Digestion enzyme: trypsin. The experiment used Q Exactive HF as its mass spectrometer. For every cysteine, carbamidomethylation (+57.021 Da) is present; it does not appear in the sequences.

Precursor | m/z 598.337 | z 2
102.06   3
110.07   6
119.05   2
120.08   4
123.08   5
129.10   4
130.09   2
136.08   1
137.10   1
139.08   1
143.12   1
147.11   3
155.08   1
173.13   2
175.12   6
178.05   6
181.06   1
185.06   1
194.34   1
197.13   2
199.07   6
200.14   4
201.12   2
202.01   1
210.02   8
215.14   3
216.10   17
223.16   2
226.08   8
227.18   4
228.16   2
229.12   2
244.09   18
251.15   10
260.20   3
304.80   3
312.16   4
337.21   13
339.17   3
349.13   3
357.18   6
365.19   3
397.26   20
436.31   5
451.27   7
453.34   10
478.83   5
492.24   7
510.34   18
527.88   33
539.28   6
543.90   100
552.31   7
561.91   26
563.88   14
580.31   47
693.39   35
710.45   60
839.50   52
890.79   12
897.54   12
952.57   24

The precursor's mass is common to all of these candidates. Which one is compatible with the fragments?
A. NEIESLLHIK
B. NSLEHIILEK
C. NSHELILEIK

A - NEIESLLHIK.

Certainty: very strong
Peak assignments: 710.45: y6, 839.50: y7, 952.57: y8, 397.26: y3, 510.34: y4, 244.09: b2, 216.10: a2, 226.08: b2-H2O, 451.27: internal SLLH, 110.07: imm H, 357.18: b3, 129.10: y1-H2O, 102.06: imm E, 339.17: b3-H2O, 260.20: y2, 147.11: y1, 130.09: y1-NH3